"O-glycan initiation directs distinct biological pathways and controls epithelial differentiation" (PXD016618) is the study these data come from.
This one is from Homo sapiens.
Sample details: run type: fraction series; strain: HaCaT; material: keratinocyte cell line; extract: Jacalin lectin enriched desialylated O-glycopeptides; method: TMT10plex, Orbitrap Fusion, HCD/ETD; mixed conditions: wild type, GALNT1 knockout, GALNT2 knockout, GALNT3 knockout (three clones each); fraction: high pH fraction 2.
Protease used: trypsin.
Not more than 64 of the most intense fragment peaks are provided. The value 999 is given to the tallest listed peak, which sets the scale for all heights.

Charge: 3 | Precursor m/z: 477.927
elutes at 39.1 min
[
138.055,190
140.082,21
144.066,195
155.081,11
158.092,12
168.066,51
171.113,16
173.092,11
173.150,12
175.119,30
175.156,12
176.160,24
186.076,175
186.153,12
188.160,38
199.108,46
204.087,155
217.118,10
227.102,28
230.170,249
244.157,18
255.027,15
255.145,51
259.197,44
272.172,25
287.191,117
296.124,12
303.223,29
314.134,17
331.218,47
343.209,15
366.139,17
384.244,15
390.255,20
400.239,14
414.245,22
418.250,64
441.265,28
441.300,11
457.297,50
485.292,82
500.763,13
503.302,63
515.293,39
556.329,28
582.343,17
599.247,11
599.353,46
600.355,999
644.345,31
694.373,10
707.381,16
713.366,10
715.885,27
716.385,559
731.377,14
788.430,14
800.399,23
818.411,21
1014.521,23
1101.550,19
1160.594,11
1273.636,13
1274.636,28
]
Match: (tmt)-TSPESSVTAAPR (prob. 0.90)
Modifications: a TMT 6/10/11-plex tag on the N-terminus; Calculated mass: 1430.7568 Da; Matched intensity: 32%; Cleavages seen: 9 of 11; Measured neutral mass: 1430.759 Da
Peaks accounted for: 158.092 (y1-NH3); 175.119 (y1); 230.170 (intact tag); 255.145 (y2-NH3); 272.172 (y2); 303.223 (a1); 331.218 (b1); 343.209 (y3); 390.255 (a2); 400.239 (b2-H2O); 414.245 (y4); 418.250 (b2); 644.345 (b4); 713.366 (b5-H2O); 716.385 (p 2+); 731.377 (b5); 788.430 (y8); 800.399 (b6-H2O); 818.411 (b6); 1014.521 (y10); 1101.550 (y11); 1160.594 (b10)